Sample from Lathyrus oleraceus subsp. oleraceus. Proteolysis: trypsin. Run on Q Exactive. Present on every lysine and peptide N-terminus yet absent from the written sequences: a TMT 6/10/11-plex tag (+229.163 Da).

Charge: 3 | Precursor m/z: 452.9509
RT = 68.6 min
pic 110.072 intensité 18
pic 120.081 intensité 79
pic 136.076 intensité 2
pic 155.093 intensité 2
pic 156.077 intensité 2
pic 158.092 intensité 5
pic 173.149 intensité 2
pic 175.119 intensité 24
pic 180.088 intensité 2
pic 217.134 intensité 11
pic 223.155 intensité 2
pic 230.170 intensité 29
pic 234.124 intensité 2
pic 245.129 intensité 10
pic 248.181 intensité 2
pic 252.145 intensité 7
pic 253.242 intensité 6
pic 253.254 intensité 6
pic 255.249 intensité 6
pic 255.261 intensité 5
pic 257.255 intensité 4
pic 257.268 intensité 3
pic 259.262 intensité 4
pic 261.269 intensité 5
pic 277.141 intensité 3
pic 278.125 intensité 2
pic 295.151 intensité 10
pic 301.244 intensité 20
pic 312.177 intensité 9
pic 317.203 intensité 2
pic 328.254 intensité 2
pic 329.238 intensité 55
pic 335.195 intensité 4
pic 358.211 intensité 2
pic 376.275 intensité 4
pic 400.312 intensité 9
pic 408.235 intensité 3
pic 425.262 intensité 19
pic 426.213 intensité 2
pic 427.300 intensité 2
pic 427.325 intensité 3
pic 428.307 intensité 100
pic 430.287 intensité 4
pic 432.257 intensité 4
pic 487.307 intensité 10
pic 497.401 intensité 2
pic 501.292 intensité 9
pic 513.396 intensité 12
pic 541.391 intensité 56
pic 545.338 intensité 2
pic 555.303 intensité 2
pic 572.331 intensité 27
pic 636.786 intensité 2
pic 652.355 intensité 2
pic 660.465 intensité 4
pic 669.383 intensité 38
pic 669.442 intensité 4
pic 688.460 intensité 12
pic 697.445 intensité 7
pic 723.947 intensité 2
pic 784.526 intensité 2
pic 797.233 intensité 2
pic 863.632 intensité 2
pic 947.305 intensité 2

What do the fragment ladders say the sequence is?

Precursor at m/z 452.9509 and 3+, hence neutral mass 1355.831 Da.

y-ion series, C-terminus onward, starting at 19.018 (water plus a proton):
y1 175.119: +156.101 = R
y2 312.177: +137.058 = H
y3 425.262: +113.085 = L/I
y4 572.331: +147.069 = F
y5 669.383: +97.052 = P
What remains between the final y ion and the whole peptide (MH+)? 687.46 = a gap, perhaps K(+229.16) + T, after taking off the terminal +229.16

The b series is read from the N-terminus and starts from a proton (1.007):
b1 329.238: +328.231 = V with the terminal +229.16
b2 428.307: +99.069 = V
b3 541.391: +113.084 = L/I
b4 688.460: +147.069 = F

The matched sequence, VVLFPFLHR, has a theoretical mass of 1355.828 Da. The ladders do not distinguish L from I.

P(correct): 0.99
Identified fragments:
ion	m/z
b2	428.307
imm F	120.081
b3	541.391
b1	329.238
y5	669.383
cleaved tag	230.170
y4	572.331
y1	175.119
a1	301.244
y3	425.262
imm H	110.072
b4	688.460
a3	513.396
internal FP-CO	217.134
internal FP	245.129
y2-NH3	295.151
a2	400.312
y2	312.177
y1-NH3	158.092
a4	660.465
y5 2+	335.195
y3-NH3	408.235
y5-NH3	652.355
internal LFP	358.211
y4-NH3	555.303